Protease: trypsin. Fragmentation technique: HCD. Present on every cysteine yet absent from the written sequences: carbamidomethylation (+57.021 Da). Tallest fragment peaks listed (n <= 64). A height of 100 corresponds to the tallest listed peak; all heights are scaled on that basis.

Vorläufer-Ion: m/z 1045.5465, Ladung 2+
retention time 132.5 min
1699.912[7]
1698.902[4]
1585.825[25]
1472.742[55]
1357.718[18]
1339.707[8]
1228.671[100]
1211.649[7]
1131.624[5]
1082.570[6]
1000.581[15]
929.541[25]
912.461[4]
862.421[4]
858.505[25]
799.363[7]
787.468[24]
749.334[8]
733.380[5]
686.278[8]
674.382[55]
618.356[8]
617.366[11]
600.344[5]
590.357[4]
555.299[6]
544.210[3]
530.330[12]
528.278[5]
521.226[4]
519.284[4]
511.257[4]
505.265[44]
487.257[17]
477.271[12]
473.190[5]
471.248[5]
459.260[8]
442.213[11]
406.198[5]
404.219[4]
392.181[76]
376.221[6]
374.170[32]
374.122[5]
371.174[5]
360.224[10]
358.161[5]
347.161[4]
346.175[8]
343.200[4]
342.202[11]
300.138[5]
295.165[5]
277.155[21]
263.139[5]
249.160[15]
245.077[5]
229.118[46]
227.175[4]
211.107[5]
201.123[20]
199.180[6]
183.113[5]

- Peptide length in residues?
  Residues: 20.

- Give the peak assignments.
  {"y3 +NVK": 360.22, "y5 +GL": 530.33, "y6 +S": 617.37, "y7 +G": 674.38, "y8 +I": 787.47, "y9 +A": 858.51, "y10 +A": 929.54, "y11 +A": 1000.58, "y12 +M": 1131.62, "y13 +P": 1228.67, "y14 +E": 1357.72, "y15 +D": 1472.74, "y16 +I": 1585.83, "y17 +L": 1698.90, "b2 +EV": 229.12, "b3 +Y": 392.18, "b4 +L": 505.27, "b5 +I": 618.36, "b6 +D": 733.38, "b7 +E": 862.42, "y3-NH3": 343.20, "y13-NH3": 1211.65, "y14-H2O": 1339.71, "b2-H2O": 211.11, "b3-H2O": 374.17, "b4-H2O": 487.26, "b5-H2O": 600.34, "a2": 201.12, "a4": 477.27, "a5": 590.36, "int(LI-CO)": 199.18, "int(LI)": 227.18, "int(DE)": 245.08, "int(YL-CO)": 249.16, "int(VY)": 263.14, "int(YL)": 277.16, "int(PMA)": 300.14, "int(LID)": 342.20, "int(IDE)": 358.16, "int(PMAA)": 371.17, "int(VYL)": 376.22, "int(PMAAA)": 442.21, "int(LIDE)": 471.25, "int(PMAAAI)": 555.30, "y17 iso1": 1699.91}

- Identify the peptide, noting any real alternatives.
  EVYLIDEPMAAAIGSGLNVK
Probability: 0.99
Could also be: none

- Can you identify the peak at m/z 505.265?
  m/z 505.265, ion b4, the first 4 residues (EVYL), charge 1+.

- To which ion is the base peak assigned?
  m/z 1228.671: y13, the last 13 residues (PMAAAIGSGLNVK), charge 1+.

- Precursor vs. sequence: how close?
  m/z calculated: 1045.5455. Resulting error: +0.9 ppm.